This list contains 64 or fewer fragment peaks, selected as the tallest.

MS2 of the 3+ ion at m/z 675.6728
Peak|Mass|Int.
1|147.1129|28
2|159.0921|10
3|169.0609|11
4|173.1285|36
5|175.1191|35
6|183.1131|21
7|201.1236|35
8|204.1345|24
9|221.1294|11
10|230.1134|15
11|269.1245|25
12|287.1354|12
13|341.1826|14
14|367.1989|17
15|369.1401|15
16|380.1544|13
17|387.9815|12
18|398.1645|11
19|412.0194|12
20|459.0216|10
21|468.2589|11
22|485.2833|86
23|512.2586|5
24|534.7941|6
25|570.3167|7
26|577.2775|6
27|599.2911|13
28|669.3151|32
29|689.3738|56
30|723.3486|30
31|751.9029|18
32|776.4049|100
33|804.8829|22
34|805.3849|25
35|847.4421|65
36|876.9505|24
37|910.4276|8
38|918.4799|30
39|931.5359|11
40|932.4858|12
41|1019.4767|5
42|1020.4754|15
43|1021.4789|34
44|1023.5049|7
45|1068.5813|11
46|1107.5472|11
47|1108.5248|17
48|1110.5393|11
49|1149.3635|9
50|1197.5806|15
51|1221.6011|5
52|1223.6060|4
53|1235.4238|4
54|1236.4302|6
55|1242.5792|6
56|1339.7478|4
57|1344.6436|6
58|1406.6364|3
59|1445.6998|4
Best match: GSQSYYTVAHAISERVEK
Assignment confidence: 0.90
Elemental formula: C88H137N25O30
Precursor error: +0.1 ppm
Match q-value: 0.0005
Protein: SWI/SNF-related matrix-associated actin-dependent regulator of chromatin subfamily A member 2 (Smarca2, Q6DIC0)
Protein positions: 702-719
Measured neutral mass: 2023.997 Da
Peak identities:
147.1129,y1
876.9505,y15^2
751.9029,y13^2
1068.5813,y9
570.3167,y10^2
534.7941,y9^2
Further peaks fit a co-eluting peptide: QGTQYTFSSIEREEYGK, charge 3, m/z 674.99; its peaks: y2 204.1345, b3 287.1354, y3 367.1989, y7 910.4276, y9 1110.5393, y10 1197.5806, y11 1344.6436, y12 1445.6998

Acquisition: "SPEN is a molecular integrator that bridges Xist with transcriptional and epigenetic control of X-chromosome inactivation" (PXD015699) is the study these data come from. Derived from Mus musculus. Conditions of this sample: material: nuclear extract; extract: GFP-trap immunoprecipitate. Enzyme used for proteolysis: trypsin. Acquisition details: instrument Q Exactive HF-X, fragmentation HCD.